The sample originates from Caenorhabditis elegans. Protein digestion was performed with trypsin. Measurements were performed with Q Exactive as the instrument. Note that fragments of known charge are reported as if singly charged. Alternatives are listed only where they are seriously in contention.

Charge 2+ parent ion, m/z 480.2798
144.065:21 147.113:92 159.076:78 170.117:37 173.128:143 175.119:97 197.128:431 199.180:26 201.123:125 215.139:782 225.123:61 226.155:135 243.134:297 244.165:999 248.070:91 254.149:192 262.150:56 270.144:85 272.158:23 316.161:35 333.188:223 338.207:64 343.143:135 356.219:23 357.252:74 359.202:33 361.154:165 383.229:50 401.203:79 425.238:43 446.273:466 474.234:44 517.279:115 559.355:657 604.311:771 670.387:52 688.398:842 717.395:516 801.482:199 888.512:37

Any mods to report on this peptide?
No modification to report.

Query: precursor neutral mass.
958.545 Da; that is (m/z − 1.00728) times 2.

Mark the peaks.
244.17 [a3], 688.40 [y6], 215.14 [internal-IE-CO], 559.36 [y5], 446.27 [y4], 243.13 [internal-IE], 333.19 [y3], 801.48 [y7], 254.15 [b3-H2O], 173.13 [internal-SI-CO], 201.12 [internal-SI], 175.12 [y1], 401.20 [b4], 159.08 [b2], 338.21 [internal-IEI-H2O], 225.12 [internal-IE-H2O], 262.15 [y2], 670.39 [y6-H2O], 888.51 [y8], 316.16 [y3-NH3], 272.16 [b3], 356.22 [internal-IEI]

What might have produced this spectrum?
ASIEILASR (prob. 99%)

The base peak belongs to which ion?
The annotation at m/z 244.165 is a3, which stands for the first 3 residues (ASI), charge 1+, minus CO.

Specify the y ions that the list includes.
y1, y2, y3, y4, y5, y6, y7 and y8.

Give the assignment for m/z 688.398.
That's y6 at m/z 688.398, in other words the last 6 residues (EILASR), charge 1+.

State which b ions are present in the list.
b2, b3 and b4.